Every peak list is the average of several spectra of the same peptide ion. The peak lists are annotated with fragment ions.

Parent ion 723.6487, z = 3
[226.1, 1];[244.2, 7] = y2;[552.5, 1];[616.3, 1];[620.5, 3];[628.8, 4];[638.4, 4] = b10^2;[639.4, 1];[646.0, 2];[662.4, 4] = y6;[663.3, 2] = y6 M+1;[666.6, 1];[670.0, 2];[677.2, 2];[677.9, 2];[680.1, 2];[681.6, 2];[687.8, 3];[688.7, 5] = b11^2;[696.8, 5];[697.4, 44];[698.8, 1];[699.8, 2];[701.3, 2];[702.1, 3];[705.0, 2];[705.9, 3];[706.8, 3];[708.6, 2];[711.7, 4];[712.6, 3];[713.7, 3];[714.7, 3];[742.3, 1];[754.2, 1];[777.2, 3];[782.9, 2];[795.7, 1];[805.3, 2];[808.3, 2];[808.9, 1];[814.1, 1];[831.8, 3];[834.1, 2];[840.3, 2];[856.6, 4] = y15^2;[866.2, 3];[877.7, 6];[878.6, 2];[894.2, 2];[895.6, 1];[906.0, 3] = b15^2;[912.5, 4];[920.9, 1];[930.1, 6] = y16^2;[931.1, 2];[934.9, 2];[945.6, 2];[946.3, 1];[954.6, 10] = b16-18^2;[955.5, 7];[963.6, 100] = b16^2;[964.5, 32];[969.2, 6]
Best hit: YFFFHHSHGDTMTAMDPK
Conf.: high, 99%
Molecular formula: C99H133N25O27S2
Share of listed intensity explained: 42%
Bond coverage: 7 of 17

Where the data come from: The sample was taken from Rattus norvegicus. Dissociation method: CID. Fragment m/z values are accurate only to about 0.5.